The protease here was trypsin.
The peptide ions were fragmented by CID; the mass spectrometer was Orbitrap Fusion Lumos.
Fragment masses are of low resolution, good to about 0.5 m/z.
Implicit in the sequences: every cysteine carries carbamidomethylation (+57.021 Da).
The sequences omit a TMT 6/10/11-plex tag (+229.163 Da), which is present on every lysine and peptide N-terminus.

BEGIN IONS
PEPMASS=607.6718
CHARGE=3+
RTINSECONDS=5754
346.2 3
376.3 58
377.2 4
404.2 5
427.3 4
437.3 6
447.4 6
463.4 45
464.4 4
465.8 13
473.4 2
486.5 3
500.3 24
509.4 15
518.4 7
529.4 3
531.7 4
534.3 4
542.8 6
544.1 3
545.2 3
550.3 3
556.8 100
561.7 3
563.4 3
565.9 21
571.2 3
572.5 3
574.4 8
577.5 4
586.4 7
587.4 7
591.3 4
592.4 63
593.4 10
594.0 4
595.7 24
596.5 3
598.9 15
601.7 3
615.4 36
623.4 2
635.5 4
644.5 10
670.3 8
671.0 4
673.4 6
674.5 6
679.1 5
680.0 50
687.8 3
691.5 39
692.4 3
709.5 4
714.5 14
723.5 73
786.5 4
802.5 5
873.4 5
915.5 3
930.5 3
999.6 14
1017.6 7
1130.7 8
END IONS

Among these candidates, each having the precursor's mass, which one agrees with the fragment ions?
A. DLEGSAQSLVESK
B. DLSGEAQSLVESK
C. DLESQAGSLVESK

C fits best. Ion matches (b and y): 11 for A, 10 for B and 13 for C.

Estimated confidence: confident
Peak identities: 376.3 (y1), 377.2 (y1+i), 463.4 (y2), 464.4 (y2+i), 465.8 (b7²⁺), 500.3 (b8-H2O²⁺), 509.4 (b8²⁺), 556.8 (b9-H2O²⁺), 592.4 (y3), 593.4 (y3+i), 615.4 (b10²⁺), 680.0 (b11²⁺), 691.5 (y4), 692.4 (y4+i), 714.5 (b12-H2O²⁺), 723.5 (b12²⁺), 802.5 (b5), 873.4 (b6), 930.5 (b7), 999.6 (b8-H2O), 1017.6 (b8), 1130.7 (b9)